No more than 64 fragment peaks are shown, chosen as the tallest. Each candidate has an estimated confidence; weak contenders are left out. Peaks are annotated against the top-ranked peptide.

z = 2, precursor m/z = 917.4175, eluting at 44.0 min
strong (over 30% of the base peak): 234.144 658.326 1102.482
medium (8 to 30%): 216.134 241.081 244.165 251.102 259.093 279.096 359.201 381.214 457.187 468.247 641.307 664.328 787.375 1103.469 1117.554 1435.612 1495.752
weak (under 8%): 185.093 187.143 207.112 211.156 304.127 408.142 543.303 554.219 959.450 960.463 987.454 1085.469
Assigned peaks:
234.144  y2 +SK
381.214  y3 +F
468.247  y4 +S
543.303  b4
658.326  b5 +D
787.375  b6 +E
987.454  b8 +EA
1102.482  b9 +D
216.134  y2-H2O
641.307  b5-NH3
1435.612  b12-H2O
241.081  EE-H2O internal
251.102  DY-CO internal
259.093  EE internal
279.096  DY internal
ID: RVTWDEEADYTSFSK
Confidence: 0.99
Alternative assignments: none found
Modifications: none
Chemical formula: C81H116N20O29
Precursor error: -0.7 ppm
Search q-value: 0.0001
Measured neutral mass: 1832.820 Da

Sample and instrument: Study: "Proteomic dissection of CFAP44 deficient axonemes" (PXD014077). The sample under study is from Leishmania mexicana MHOM/GT/2001/U1103. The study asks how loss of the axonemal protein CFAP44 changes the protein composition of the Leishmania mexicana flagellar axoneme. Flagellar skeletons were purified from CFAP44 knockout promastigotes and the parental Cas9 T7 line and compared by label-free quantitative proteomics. Proteolytic enzyme: trypsin. Instrument: Q Exactive; fragmentation: HCD.